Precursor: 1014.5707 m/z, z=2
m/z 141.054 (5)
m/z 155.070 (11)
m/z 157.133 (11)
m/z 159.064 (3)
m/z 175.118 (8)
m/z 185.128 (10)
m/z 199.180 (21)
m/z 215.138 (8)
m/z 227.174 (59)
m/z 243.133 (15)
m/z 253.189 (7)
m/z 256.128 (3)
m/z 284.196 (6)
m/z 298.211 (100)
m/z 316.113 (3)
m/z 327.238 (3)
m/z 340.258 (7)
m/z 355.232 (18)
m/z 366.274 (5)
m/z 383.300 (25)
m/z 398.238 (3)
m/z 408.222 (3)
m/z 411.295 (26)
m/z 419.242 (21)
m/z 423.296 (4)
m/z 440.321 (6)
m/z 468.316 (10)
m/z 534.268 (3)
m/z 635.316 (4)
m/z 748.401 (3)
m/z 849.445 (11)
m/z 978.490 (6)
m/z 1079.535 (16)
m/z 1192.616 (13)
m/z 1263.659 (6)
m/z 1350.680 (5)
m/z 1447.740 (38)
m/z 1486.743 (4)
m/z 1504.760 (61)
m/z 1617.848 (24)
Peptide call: LLAIIGPSALTETLTDMLR
P(correct): 99%
Competing matches: none found
Modified residues: none
Formula: C90H158N22O28S
Calculated mass: 2027.1337 Da
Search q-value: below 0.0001
Protein match: Nitrogen regulatory protein P-II (NITMOv2_2972, A0A0K2GFK0)
Protein positions: 9-27
Taxon: Nitrospira moscoviensis
Measured neutral mass: 2027.127 Da
Residues the ladder does not order: M17-L18
What each peak is: y1 at 175.118 | y3 at 419.242 | y4 at 534.268 | y5 at 635.316 | y6 at 748.401 | y7 at 849.445 | y8 at 978.490 | y9 at 1079.535 | y10 at 1192.616 | y11 at 1263.659 | y12 at 1350.680 | y13 at 1447.740 | y14 at 1504.760 | y15 at 1617.848 | b2 at 227.174 | b3 at 298.211 | b4 at 411.295 | y14-H2O at 1486.743 | a2 at 199.180 | a4 at 383.300 | LA-CO internal at 157.133 | LA internal at 185.128 | LT internal at 215.138 | PSA internal at 256.128 | IIG internal at 284.196 | AIIG internal at 355.232

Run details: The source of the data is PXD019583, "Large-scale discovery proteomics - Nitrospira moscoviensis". The sample was taken from Nitrospira moscoviensis. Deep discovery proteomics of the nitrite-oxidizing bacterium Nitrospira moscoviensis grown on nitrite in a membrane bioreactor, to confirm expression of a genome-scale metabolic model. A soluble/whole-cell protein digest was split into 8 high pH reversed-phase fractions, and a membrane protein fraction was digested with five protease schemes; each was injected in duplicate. Sample details: run type: fraction series; strain: M-1; genome: NZ_CP011801.1; material: cells; medium: NOB mineral salts medium with nitrite; setting: membrane bioreactor, steady state; extract: soluble protein fraction, high pH reversed-phase fractionated; fraction: high pH fraction 8. Digestion was done with trypsin. Mass spectrometer used: Q Exactive.